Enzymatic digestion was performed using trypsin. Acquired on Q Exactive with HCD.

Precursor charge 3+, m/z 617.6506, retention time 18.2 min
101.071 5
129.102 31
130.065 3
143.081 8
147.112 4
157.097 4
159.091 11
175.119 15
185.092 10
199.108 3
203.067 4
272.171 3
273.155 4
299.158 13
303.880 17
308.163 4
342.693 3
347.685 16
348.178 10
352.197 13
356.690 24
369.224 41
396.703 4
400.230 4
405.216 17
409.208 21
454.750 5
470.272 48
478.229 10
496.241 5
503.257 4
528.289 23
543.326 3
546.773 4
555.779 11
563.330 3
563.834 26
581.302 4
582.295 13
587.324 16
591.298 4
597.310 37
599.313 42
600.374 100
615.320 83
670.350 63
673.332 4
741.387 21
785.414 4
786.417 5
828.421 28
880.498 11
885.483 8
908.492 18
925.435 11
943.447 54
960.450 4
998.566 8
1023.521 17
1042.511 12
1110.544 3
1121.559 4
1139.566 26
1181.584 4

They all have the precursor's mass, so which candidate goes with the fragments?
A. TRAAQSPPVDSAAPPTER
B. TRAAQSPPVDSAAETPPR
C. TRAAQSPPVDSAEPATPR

Pick B, TRAAQSPPVDSAAETPPR. Compare the matched b and y ions: 21 for A, 24 for B and 21 for C.

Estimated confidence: very strong
Annotated peaks: 101.07 is imm(Q), 143.08 is internal-AA, 157.10 is internal-SP-CO, 175.12 is y1, 185.09 is internal-SP, 199.11 is internal-TP, 203.07 is internal-DS, 272.17 is y2, 299.16 is b6-H2O^2, 308.16 is b6^2, 347.69 is b7-H2O^2, 348.18 is b7-NH3^2, 352.20 is y3-NH3, 356.69 is b7^2, 369.22 is y3, 396.70 is b8-NH3^2, 400.23 is b4, 405.22 is b8^2, 409.21 is internal-PPVD, 454.75 is b9^2, 470.27 is y4, 496.24 is internal-PPVDS, 503.26 is b10-H2O^2, 528.29 is b5, 546.77 is b11-H2O^2, 555.78 is b11^2, 581.30 is y5-H2O, 587.32 is a6, 591.30 is b12^2, 597.31 is b6-H2O, 599.31 is y5, 615.32 is b6, 670.35 is y6, 741.39 is y7, 828.42 is y8, 880.50 is a9, 908.49 is b9, 925.44 is y9-H2O, 943.45 is y9, 1023.52 is b10, 1042.51 is y10, 1110.54 is b11, 1121.56 is y11-H2O, 1139.57 is y11, 1181.58 is b12